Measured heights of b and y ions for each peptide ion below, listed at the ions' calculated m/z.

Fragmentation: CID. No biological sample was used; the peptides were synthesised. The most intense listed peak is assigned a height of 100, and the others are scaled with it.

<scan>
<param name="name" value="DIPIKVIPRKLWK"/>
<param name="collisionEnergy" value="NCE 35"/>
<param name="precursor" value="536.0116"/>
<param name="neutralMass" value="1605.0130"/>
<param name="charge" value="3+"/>
<mz>229.118 516.832 520.342 584.390 640.932 689.458 730.472 827.525</mz>
<intensity>10 8 4 19 10 100 10 2</intensity>
<assignment>"b(2)" "b(9)(2+)" "y(8)(2+)" "y(9)(2+)" "y(10)(2+)" "y(11)(2+)" "y(5)" "y(6)"</assignment>
</scan>

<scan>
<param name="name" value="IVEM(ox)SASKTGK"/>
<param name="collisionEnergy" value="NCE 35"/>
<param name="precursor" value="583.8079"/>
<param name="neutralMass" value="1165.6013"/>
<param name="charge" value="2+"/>
<mz>204.134 213.160 305.182 339.693 342.202 413.210 433.277 477.732 482.244 489.238 510.755 520.309 527.266 591.346 647.307 678.378 734.339 825.413 862.434 954.456 963.482 1020.503</mz>
<intensity>8 28 20 4 8 12 16 100 8 16 8 32 84 16 8 56 8 44 12 88 24 24</intensity>
<assignment>"y(2)" "b(2)" "y(3)" "y(7)(2+)" "b(3)" "y(8)(2+)" "y(4)" "y(9)(2+)" "b(9)(2+)" "b(4)" "b(10)(2+)" "y(5)" "y(10)(2+)" "y(6)" "b(6)" "y(7)" "b(7)" "y(8)" "b(8)" "y(9)" "b(9)" "b(10)"</assignment>
</scan>

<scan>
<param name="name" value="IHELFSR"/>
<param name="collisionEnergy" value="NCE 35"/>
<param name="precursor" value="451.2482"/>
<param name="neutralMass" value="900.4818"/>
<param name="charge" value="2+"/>
<mz>251.150 262.151 380.193 394.706 409.219 493.277 522.303 640.345 651.346 788.405</mz>
<intensity>52 2 15 79 7 4 19 1 100 2</intensity>
<assignment>"b(2)" "y(2)" "b(3)" "y(6)(2+)" "y(3)" "b(4)" "y(4)" "b(5)" "y(5)" "y(6)"</assignment>
</scan>

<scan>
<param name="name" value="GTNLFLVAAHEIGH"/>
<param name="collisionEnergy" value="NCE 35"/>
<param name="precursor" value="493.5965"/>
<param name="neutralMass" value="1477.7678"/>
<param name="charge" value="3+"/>
<mz>159.076 228.116 273.119 296.646 332.164 367.683 386.203 417.217 455.225 473.759 533.272 547.293 592.284 603.835 646.356 660.857 662.356 663.321 734.358 745.424</mz>
<intensity>3 1 4 2 3 13 11 11 3 27 4 65 2 16 2 100 17 2 1 2</intensity>
<assignment>"b(2)" "y(4)(2+)" "b(3)" "y(5)(2+)" "y(6)(2+)" "y(7)(2+)" "b(4)" "y(8)(2+)" "y(4)" "y(9)(2+)" "b(5)" "y(10)(2+)" "y(5)" "y(11)(2+)" "b(6)" "y(12)(2+)" "b(13)(2+)" "y(6)" "y(7)" "b(7)"</assignment>
</scan>

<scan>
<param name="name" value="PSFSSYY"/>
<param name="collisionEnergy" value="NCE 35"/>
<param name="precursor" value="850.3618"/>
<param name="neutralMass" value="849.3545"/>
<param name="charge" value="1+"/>
<mz>332.160 345.145 419.193 432.177 506.225 519.209 666.277 669.288 753.309</mz>
<intensity>11 9 34 4 27 7 18 100 2</intensity>
<assignment>"b(3)" "y(2)" "b(4)" "y(3)" "b(5)" "y(4)" "y(5)" "b(6)" "y(6)"</assignment>
</scan>

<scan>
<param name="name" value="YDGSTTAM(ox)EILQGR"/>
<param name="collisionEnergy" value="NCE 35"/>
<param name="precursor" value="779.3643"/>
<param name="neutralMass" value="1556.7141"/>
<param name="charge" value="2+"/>
<mz>232.140 279.098 336.119 360.199 423.151 473.283 517.769 524.199 568.292 586.367 611.808 625.246 640.319 696.284 697.833 715.410 843.319 862.445 933.482 972.362 1034.530 1085.446 1135.578 1198.530 1222.610 1279.631 1326.588 1383.610</mz>
<intensity>16 5 6 49 5 100 4 4 2 29 2 6 24 7 6 40 6 68 74 9 67 32 41 29 5 9 34 5</intensity>
<assignment>"y(2)" "b(2)" "b(3)" "y(3)" "b(4)" "y(4)" "y(9)(2+)" "b(5)" "y(10)(2+)" "y(5)" "y(11)(2+)" "b(6)" "y(12)(2+)" "b(7)" "y(13)(2+)" "y(6)" "b(8)" "y(7)" "y(8)" "b(9)" "y(9)" "b(10)" "y(10)" "b(11)" "y(11)" "y(12)" "b(12)" "b(13)"</assignment>
</scan>

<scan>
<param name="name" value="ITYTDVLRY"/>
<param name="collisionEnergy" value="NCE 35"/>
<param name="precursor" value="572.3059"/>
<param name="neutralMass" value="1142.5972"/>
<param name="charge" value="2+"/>
<mz>182.081 215.139 338.182 378.202 451.266 465.240 479.250 481.769 515.764 550.335 594.277 665.362 693.345 766.409 806.429 929.473 962.531 1030.520</mz>
<intensity>7 28 23 2 24 30 9 67 3 19 7 32 8 40 8 100 23 13</intensity>
<assignment>"y(1)" "b(2)" "y(2)" "b(3)" "y(3)" "y(7)(2+)" "b(4)" "b(8)(2+)" "y(8)(2+)" "y(4)" "b(5)" "y(5)" "b(6)" "y(6)" "b(7)" "y(7)" "b(8)" "y(8)"</assignment>
</scan>

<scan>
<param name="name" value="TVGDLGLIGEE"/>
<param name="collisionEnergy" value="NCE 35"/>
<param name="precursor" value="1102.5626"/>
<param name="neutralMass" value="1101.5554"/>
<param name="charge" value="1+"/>
<mz>447.209 486.256 543.277 560.293 617.314 656.361 730.398 769.445 826.467 845.425 902.447 955.509</mz>
<intensity>6 2 2 9 19 38 16 100 16 4 57 72</intensity>
<assignment>"y(4)" "b(5)" "b(6)" "y(5)" "y(6)" "b(7)" "y(7)" "b(8)" "b(9)" "y(8)" "y(9)" "b(10)"</assignment>
</scan>

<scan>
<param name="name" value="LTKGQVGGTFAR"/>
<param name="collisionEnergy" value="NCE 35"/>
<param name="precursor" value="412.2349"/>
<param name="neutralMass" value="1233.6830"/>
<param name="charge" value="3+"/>
<mz>175.119 197.116 215.139 246.156 247.640 264.661 276.150 304.661 314.195 343.234 354.195 371.216 393.224 400.255 421.740 446.735 494.272 495.274 510.783 528.314 551.294 561.307 608.315 627.382 684.404 707.383 741.425</mz>
<intensity>1 2 10 7 5 2 3 4 21 17 8 3 22 100 4 1 8 4 26 14 29 31 32 16 5 1 2</intensity>
<assignment>"y(1)" "y(3)(2+)" "b(2)" "y(2)" "y(4)(2+)" "b(5)(2+)" "y(5)(2+)" "y(6)(2+)" "b(6)(2+)" "b(3)" "y(7)(2+)" "b(8)(2+)" "y(3)" "b(4)" "b(9)(2+)" "y(9)(2+)" "y(4)" "b(10)(2+)" "y(10)(2+)" "b(5)" "y(5)" "y(11)(2+)" "y(6)" "b(6)" "b(7)" "y(7)" "b(8)"</assignment>
</scan>

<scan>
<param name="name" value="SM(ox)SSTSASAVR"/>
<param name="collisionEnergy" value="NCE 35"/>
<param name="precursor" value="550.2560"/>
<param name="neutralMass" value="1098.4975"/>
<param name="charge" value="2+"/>
<mz>175.119 235.075 274.187 322.107 345.224 346.190 409.139 432.257 433.222 503.294 506.740 510.186 590.326 597.218 668.256 691.373 755.288 778.405 826.325 865.437 925.393</mz>
<intensity>4 25 7 9 9 2 7 20 4 15 5 5 24 4 4 29 4 20 2 100 7</intensity>
<assignment>"y(1)" "b(2)" "y(2)" "b(3)" "y(3)" "y(7)(2+)" "b(4)" "y(4)" "y(9)(2+)" "y(5)" "y(10)(2+)" "b(5)" "y(6)" "b(6)" "b(7)" "y(7)" "b(8)" "y(8)" "b(9)" "y(9)" "b(10)"</assignment>
</scan>

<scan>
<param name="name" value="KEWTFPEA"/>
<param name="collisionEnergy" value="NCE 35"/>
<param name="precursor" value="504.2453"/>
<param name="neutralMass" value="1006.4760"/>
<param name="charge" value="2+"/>
<mz>219.098 258.145 316.150 395.200 444.224 459.721 463.219 545.272 564.266 692.340 750.346 789.393 918.436</mz>
<intensity>2 2 72 6 8 25 12 12 5 100 4 5 14</intensity>
<assignment>"y(2)" "b(2)" "y(3)" "b(6)(2+)" "b(3)" "b(7)(2+)" "y(4)" "b(4)" "y(5)" "b(5)" "y(6)" "b(6)" "b(7)"</assignment>
</scan>

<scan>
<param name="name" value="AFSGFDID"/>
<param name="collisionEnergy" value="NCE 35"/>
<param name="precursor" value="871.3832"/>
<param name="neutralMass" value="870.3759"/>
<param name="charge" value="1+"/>
<mz>509.224 510.235 566.246 625.262 653.278 738.346 800.346</mz>
<intensity>2 8 2 22 16 100 6</intensity>
<assignment>"y(4)" "b(5)" "y(5)" "b(6)" "y(6)" "b(7)" "y(7)"</assignment>
</scan>